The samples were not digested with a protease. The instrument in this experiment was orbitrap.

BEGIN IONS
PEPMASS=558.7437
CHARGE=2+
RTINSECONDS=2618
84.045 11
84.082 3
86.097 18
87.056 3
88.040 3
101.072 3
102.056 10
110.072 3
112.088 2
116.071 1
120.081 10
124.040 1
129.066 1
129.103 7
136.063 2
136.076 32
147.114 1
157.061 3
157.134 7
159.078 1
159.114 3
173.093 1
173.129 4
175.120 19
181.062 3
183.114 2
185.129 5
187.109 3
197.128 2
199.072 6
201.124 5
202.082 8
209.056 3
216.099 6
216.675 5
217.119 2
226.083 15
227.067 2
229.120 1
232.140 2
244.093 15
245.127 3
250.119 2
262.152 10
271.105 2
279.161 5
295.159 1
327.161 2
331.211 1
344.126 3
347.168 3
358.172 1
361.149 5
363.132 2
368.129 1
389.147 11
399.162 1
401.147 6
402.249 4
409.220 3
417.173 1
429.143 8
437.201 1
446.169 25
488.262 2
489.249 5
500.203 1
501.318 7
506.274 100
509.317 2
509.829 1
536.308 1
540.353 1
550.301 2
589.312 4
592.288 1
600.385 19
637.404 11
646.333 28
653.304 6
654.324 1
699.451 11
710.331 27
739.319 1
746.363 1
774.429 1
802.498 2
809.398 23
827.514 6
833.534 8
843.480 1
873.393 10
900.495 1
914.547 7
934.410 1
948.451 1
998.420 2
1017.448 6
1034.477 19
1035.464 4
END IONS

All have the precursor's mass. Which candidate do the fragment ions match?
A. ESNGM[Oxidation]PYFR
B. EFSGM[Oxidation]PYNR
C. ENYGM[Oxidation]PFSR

It's C: ENYGM[Oxidation]PFSR. The b and y ion matches total 1 for A, 1 for B and 10 for C.

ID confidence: 99%
Explained peaks:
84.045: imm. E-H2O
87.056: imm. N
102.056: a1
112.088: imm. R-NH3
120.081: imm. F
136.076: imm. Y
175.120: y1
216.099: a2
226.083: b2-H2O
227.067: b2-NH3
244.093: b2
245.127: y2-NH3
262.152: y2
295.159: y5-CH4SO(2+)
327.161: y5(2+)
368.129: internal YGM[Oxidation]
389.147: b3-H2O
409.220: y3
437.201: y7(2+)
446.169: b4-H2O
488.262: y4-H2O
489.249: y4-NH3
506.274: y4
589.312: y5-CH4SO
646.333: y6-CH4SO
653.304: y5
710.331: y6
809.398: y7-CH4SO
873.393: y7